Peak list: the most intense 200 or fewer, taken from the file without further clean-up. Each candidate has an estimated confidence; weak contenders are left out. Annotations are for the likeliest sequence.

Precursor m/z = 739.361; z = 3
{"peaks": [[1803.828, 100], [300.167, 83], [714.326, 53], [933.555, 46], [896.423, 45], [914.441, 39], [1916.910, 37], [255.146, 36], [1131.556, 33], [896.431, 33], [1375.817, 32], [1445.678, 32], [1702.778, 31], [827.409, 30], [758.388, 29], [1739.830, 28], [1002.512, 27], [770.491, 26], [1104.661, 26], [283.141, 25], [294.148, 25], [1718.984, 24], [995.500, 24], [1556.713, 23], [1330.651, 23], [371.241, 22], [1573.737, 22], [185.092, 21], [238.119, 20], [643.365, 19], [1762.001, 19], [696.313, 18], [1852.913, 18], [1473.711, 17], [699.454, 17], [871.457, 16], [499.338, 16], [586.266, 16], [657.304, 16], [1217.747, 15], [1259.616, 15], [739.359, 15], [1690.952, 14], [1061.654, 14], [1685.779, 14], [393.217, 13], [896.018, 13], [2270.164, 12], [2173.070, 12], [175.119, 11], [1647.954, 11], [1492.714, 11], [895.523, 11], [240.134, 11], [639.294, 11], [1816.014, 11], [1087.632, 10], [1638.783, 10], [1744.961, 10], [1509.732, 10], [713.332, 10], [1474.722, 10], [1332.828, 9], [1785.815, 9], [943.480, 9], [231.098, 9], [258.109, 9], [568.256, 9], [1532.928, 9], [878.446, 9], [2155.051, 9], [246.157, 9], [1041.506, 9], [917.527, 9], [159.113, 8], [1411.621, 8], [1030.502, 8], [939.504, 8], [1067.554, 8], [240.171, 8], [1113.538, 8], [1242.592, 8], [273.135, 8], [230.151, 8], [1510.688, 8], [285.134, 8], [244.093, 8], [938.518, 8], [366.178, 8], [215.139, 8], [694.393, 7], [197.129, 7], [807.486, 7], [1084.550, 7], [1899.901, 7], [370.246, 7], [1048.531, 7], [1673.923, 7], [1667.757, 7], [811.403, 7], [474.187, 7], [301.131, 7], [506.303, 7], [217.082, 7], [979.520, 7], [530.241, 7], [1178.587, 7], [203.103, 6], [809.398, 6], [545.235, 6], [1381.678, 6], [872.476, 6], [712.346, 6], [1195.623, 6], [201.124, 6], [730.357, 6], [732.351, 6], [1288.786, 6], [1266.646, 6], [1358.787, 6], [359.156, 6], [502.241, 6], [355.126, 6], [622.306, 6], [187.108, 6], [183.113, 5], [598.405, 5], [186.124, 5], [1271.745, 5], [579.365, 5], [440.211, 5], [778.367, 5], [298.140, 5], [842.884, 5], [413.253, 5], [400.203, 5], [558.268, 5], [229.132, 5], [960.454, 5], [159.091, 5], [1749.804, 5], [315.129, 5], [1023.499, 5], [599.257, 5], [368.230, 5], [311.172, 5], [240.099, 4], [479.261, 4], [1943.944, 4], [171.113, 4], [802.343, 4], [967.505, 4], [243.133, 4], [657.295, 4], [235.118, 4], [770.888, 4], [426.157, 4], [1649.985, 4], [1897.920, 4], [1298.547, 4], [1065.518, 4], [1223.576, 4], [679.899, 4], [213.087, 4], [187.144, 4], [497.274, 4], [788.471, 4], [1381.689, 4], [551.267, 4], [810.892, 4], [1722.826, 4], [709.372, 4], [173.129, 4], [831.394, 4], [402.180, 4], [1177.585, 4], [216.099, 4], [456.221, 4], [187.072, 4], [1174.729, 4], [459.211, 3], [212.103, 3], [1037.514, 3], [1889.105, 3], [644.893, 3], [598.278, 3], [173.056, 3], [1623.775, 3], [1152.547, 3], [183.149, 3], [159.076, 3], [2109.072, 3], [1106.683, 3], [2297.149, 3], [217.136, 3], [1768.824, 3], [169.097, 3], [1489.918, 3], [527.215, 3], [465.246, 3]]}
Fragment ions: 1803.828 y15, 300.167 b3, 1916.910 y16, 1131.556 y9, 1445.678 y12, 1702.778 y14, 758.388 y6, 1739.830 y15-CH4SO, 1002.512 y8, 283.141 b3-NH3, 294.148 y2, 1330.651 y11, 643.365 y5, 1852.913 y16-CH4SO, 1259.616 y10, 739.359 parent(3+), 393.217 y3, 1638.783 y14-CH4SO, 1509.732 y13-CH4SO, 1785.815 y15-H2O, 1067.554 y9-CH4SO, 1113.538 y9-H2O, 1242.592 y10-NH3, 230.151 y2-CH4SO, 938.518 y8-CH4SO, 366.178 IDH internal, 694.393 y6-CH4SO, 1899.901 y16-NH3, 474.187 TEQD internal, 506.303 y4, 1381.678 y12-CH4SO, 1195.623 y10-CH4SO, 1266.646 y11-CH4SO, 359.156 TEQ internal, 579.365 y5-CH4SO, 842.884 y14-H2O(2+), 413.253 b4, 315.129 QDA internal, 479.261 IDHL internal, 497.274 b5-NH3, 465.246 DHLV internal
Plausible peptides: {"AGK[+43.0058]ITEQDAQEMIDHLVM[+15.9949]K": "90%"}
Elemental formula: C92H154N26O33S2; Intensity explained: 32%; Bonds covered: 13 of 18; Neutral mass: 2215.061 Da

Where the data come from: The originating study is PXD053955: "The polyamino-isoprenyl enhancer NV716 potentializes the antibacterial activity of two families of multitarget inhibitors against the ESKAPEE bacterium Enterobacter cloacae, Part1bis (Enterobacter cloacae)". The sample derives from Enterobacter cloacae. Sample details: strain: ATCC 23355; material: cell lysate; extract: streptavidin enrichment of click-labelled proteins. The digest was prepared with trypsin. Source instrument: Q Exactive Plus. Processing: isotope clusters collapsed and converted to charge 1; other peaks left as measured.